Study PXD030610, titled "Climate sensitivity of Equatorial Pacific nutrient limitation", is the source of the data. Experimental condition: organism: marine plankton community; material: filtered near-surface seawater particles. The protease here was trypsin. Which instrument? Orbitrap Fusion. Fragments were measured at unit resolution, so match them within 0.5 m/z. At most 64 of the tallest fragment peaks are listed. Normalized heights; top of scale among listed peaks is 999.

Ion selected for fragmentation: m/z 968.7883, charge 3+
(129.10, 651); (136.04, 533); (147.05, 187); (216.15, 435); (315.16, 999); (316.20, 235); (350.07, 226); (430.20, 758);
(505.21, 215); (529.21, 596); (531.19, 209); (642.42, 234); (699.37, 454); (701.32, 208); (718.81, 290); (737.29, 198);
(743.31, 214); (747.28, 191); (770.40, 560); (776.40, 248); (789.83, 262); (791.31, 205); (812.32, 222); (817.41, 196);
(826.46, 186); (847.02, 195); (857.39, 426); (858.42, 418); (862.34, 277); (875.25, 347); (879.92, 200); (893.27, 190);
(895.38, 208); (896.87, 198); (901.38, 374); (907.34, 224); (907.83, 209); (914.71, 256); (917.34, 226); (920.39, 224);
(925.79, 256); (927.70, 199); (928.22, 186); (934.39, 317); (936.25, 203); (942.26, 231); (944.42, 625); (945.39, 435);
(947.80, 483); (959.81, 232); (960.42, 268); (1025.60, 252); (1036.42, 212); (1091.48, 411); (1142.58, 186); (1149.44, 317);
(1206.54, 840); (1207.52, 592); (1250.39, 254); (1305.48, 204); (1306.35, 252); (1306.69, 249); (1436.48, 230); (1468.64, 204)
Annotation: 129.10 is y1-H2O+ | 136.04 is imm Y | 147.05 is y1+ | 216.15 is b2+ | 315.16 is y3+ | 350.07 is y7++ | 430.20 is y4+ | 529.21 is y5+ | 642.42 is y6+ | 699.37 is y7+ | 718.81 is b14++ | 770.40 is y8+ | 857.39 is y9+ | 893.27 is b8+ | 907.34 is b17++ | 944.42 is y10+ | 945.39 is y10+ isotope | 1091.48 is y11+ | 1149.44 is b11+ | 1206.54 is y12+ | 1207.52 is y12+ isotope | 1250.39 is b12+ | 1305.48 is y13+ | 1436.48 is b14+ | 1468.64 is y14+
Suggested sequence: SKPFNDGFNAATGEYVDM(+15.99)SSAGIVDPAK - 0.99
Molecular formula: C126H190N32O45S | Monoisotopic mass: 2903.3284 Da | Share of listed intensity explained: 54% | Bond coverage: 17 of 27 | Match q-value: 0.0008 | Residues the ladder does not order: S1-K2, P3-F8, N9-A11, G13-E14, P26-A27